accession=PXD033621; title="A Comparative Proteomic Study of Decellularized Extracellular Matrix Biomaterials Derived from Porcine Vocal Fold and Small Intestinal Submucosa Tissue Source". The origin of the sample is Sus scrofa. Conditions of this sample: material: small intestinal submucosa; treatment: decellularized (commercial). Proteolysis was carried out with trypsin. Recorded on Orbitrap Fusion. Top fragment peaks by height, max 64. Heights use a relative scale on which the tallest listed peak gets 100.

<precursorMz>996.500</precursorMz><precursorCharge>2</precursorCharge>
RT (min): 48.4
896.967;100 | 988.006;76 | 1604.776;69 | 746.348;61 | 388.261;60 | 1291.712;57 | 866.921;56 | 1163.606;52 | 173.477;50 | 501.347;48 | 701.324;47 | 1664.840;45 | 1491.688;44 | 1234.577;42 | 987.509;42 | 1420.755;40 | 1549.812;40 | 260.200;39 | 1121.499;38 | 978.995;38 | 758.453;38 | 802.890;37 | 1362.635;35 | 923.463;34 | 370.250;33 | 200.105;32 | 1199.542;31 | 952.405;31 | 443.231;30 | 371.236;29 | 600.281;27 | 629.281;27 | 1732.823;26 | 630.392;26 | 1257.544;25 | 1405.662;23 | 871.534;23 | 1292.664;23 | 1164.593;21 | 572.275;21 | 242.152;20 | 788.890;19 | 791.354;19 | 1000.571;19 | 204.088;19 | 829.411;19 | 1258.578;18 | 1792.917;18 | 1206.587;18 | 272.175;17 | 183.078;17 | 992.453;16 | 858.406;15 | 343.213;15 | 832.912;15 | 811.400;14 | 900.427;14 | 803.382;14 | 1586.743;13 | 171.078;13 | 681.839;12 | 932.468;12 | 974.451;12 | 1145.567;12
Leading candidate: AQKDEEKM[Dioxidation]EIQEIQLK - 90%
Intensity explained: 76%; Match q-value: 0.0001; Neutral mass: 1990.985 Da
What each peak is:
896.967;100 y14(2+) | 988.006;76 parent-NH3(2+) | 1604.776;69 b13 | 746.348;61 b12(2+) | 388.261;60 y3 | 1291.712;57 y10 | 866.921;56 b14(2+) | 1163.606;52 y9 | 173.477;50 none | 501.347;48 y4 | 701.324;47 b6 | 1664.840;45 y13 | 1491.688;44 b12 | 1234.577;42 b10 | 987.509;42 parent-H2O(2+) | 1420.755;40 y11 | 1549.812;40 y12 | 260.200;39 y2 | 1121.499;38 b9 | 978.995;38 none | 758.453;38 y6 | 802.890;37 b13(2+) | 1362.635;35 b11 | 923.463;34 b15(2+) | 370.250;33 y3-H2O | 200.105;32 b2 | 1199.542;31 none | 952.405;31 none | 443.231;30 b4 | 371.236;29 y3-NH3 | 600.281;27 none | 629.281;27 none | 1732.823;26 b14 | 630.392;26 y5 | 1257.544;25 none | 1405.662;23 none | 871.534;23 y7 | 1292.664;23 none | 1164.593;21 none | 572.275;21 b5 | 242.152;20 internal-IQ | 788.890;19 none | 791.354;19 none | 1000.571;19 y8 | 204.088;19 none | 829.411;19 b7 | 1258.578;18 none | 1792.917;18 y14 | 1206.587;18 a10 | 272.175;17 none | 183.078;17 b2-NH3 | 992.453;16 b8 | 858.406;15 b14-NH3(2+) | 343.213;15 none | 832.912;15 y13(2+) | 811.400;14 b7-H2O | 900.427;14 none | 803.382;14 none | 1586.743;13 b13-H2O | 171.078;13 none | 681.839;12 none | 932.468;12 none | 974.451;12 b8-H2O | 1145.567;12 none